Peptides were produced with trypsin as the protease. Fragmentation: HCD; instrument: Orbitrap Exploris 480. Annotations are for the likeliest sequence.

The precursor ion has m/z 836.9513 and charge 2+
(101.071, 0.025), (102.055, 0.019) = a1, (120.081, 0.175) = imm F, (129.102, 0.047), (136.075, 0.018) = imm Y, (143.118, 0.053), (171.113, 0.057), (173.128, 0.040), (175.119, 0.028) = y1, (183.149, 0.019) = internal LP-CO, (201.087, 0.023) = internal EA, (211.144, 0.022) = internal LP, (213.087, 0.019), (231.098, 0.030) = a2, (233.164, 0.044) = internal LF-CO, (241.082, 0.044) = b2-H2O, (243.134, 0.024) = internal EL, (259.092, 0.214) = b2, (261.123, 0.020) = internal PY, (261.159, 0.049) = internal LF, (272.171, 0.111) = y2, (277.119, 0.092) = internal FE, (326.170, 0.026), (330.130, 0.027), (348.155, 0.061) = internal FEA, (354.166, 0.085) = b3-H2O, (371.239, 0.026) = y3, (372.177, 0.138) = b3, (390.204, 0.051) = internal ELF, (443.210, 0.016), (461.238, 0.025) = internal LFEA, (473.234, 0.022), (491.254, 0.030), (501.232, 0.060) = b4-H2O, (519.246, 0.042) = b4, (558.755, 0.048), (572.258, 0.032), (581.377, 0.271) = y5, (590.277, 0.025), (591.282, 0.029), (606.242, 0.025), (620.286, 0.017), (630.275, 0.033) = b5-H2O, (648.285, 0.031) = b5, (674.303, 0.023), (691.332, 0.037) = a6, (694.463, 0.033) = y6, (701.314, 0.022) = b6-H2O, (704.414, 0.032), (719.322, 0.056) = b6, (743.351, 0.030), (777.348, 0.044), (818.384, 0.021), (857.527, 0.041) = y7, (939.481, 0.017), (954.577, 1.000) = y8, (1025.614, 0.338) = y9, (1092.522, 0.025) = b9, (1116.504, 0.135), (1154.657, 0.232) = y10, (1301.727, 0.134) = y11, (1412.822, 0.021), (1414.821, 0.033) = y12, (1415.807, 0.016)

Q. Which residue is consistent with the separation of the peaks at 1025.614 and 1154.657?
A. Observed difference: 129.043. Matching residue: glutamate (E). Residue mass: 129.043.

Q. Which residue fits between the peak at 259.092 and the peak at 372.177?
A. The spacing comes out at 113.085. That corresponds to leucine or isoleucine (L/I), residue mass 113.084.

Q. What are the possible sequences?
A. EELFEAPYLPIVPR (prob. 0.99)